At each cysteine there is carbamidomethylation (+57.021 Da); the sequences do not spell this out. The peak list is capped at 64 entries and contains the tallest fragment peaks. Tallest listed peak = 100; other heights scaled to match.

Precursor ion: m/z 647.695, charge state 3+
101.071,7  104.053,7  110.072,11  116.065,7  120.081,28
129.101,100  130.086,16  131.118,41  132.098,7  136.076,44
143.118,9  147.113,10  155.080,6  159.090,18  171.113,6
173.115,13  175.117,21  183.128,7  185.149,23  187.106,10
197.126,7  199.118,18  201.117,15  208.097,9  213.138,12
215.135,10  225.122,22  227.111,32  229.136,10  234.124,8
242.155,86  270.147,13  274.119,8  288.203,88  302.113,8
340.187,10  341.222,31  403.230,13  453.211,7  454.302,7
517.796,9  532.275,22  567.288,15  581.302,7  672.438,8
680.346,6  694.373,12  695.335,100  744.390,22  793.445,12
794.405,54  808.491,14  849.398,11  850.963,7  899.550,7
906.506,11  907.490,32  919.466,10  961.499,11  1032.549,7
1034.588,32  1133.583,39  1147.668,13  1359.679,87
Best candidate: LQVLKPEPELVYEDLR 99%
PTMs: none; Chemical formula: C89H145N21O27; Protein: Polymeric immunoglobulin receptor (PIGR, P01833); Location: 235-250; Termini: one end was not made by the enzyme; Order not shown by the fragments: L1-V3, P6-E7, P8-E9
Peak annotations:
m/z 101.071: imm. Q
m/z 136.076: imm. Y
m/z 175.117: y1
m/z 225.122: b2-NH3
m/z 288.203: y2
m/z 340.187: PEL internal
m/z 341.222: b3
m/z 403.230: y3
m/z 454.302: b4
m/z 517.796: b9++
m/z 532.275: y4
m/z 680.346: y11++
m/z 695.335: y5
m/z 744.390: y12++
m/z 794.405: y6
m/z 808.491: b7
m/z 907.490: y7
m/z 1034.588: b9
m/z 1133.583: y9
m/z 1147.668: b10
m/z 1359.679: y11

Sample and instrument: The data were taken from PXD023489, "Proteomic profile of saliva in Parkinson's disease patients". The sample comes from Homo sapiens. Experimental condition: material: saliva. The digestion used trypsin. MS used: Q Exactive.